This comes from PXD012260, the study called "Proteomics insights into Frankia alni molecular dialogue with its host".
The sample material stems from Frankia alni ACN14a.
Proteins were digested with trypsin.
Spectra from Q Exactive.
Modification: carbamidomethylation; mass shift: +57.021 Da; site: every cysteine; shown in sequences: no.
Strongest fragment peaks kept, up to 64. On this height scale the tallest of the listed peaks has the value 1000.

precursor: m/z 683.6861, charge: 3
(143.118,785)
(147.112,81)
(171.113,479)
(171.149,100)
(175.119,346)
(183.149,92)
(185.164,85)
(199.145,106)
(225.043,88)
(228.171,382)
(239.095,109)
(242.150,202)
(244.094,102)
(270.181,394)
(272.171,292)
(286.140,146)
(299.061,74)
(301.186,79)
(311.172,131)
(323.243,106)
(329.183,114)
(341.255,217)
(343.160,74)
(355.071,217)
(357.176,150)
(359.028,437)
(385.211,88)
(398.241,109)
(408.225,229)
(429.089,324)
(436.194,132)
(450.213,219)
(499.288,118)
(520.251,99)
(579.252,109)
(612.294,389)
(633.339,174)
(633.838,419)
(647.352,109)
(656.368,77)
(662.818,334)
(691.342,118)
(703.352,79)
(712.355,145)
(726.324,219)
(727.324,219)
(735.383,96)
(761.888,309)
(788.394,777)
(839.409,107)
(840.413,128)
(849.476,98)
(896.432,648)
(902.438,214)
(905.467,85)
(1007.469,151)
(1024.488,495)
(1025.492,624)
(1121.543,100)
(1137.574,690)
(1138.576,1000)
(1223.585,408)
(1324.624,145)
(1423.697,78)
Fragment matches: 147.11 -> y1 +K, 408.23 -> y4 +GGF, 691.34 -> y7 +PAD, 788.39 -> y8 +P, 902.44 -> y9 +N, 520.25 -> y10^2+ +H, 1223.59 -> y12 +PS, 612.29 -> y12^2+, 1324.62 -> y13 +T, 662.82 -> y13^2+, 1423.70 -> y14 +V, 712.36 -> y14^2+, 761.89 -> y15^2+ +V, 171.11 -> b2 +GL, 242.15 -> b3 +A, 357.18 -> b4 +D, 703.35 -> y14-18^2+, 143.12 -> a2, 329.18 -> a4, 244.09 -> internal ADG, 270.18 -> internal GIV, 286.14 -> internal DGI, 385.21 -> internal DGIV, 436.19 -> internal PSHN
Rank 1: GLADGIVVTPSHNPPADGGFK
Posterior probability: 0.99
Mods: none | Molecular formula: C91H141N25O29 | Monoisotopic mass: 2048.0327 Da | Intensity explained: 39% | Bonds covered: 13 of 20 | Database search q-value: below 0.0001 | From protein: Phosphoglucomutase (pgm, Q0RPE8) | Species: Frankia alni | Precursor neutral mass: 2048.036 Da | Order not fixed by the main ion series: G1-L2, G5-I6, P10-S11, P15-D17, G18-F20
Probably mixed in: VKLQGLFEGSMR, charge 2, m/z 682.87; its peaks: 175.12 -> y1, 228.17 -> b2, 341.26 -> b3, 450.21 -> y4, 579.25 -> y5, 726.32 -> y6, 839.41 -> y7, 896.43 -> y8, 1024.49 -> y9, 1137.57 -> y10